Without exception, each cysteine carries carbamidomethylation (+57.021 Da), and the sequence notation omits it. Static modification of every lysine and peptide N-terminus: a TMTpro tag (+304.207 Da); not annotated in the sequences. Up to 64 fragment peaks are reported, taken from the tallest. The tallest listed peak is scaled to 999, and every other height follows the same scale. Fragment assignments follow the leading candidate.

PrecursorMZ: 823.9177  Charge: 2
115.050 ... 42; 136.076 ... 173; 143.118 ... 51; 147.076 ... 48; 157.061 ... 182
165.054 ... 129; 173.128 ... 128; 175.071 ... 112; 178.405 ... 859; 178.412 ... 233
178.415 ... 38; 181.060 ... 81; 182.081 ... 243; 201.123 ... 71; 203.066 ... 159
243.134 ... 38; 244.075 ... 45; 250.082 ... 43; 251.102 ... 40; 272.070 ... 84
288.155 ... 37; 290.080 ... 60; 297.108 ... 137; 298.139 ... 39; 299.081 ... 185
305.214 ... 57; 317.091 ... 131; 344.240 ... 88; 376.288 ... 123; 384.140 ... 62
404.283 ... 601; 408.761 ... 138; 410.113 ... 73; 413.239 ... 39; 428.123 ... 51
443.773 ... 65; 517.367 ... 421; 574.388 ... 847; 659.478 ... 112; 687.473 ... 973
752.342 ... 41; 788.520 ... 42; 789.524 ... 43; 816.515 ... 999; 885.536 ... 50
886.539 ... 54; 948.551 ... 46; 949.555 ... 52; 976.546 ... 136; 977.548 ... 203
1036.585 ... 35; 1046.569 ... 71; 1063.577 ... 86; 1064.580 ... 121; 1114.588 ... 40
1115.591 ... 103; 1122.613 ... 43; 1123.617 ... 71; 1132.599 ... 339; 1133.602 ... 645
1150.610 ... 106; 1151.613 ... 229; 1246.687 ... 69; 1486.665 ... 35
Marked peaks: 182.08 [y1 +Y] | 297.11 [y2 +D] | 384.14 [y3 +S] | 404.28 [b1 +V] | 517.37 [b2 +I] | 574.39 [b3 +G] | 687.47 [b4 +I] | 816.52 [b5 +E] | 976.55 [b6 +C] | 1063.58 [b7 +S] | 1150.61 [b8 +S] | 1132.60 [b8-H2O] | 376.29 [a1] | 659.48 [a4] | 788.52 [a5] | 948.55 [a6] | 1122.61 [a8] | 147.08 [internal SS-CO] | 157.06 [internal SS-H2O] | 173.13 [internal SI-CO] | 175.07 [internal SS] | 201.12 [internal SI] | 203.07 [internal SD] | 243.13 [internal IE] | 272.07 [internal EC-H2O] | 288.16 [internal SSI] | 290.08 [internal EC] | 413.24 [internal IGIE] | 136.08 [imm. Y] | 305.21 [tag ion] | 789.52 [a5 isotope] | 949.56 [a6 isotope]
Shortlist:
1. VIGIECSSISDY (very high, 99%)
Mods: only the fixed ones; Elemental formula: C65[13C]7H116N14[15N]2O25S; Monoisotopic mass: 1645.8194 Da; Share of listed intensity explained: 62%; Cleavages seen: 11 of 11; Source protein: Protein arginine N-methyltransferase 1 (PRMT1, Q99873); Residues: 114-125; Protein's organism: Homo sapiens; Cleavage: one end was not made by the enzyme

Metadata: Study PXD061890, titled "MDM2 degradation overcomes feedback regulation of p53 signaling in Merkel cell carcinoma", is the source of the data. The origin of the sample is Homo sapiens. Cleavage enzyme: trypsin. Setup: Orbitrap Fusion Lumos, HCD.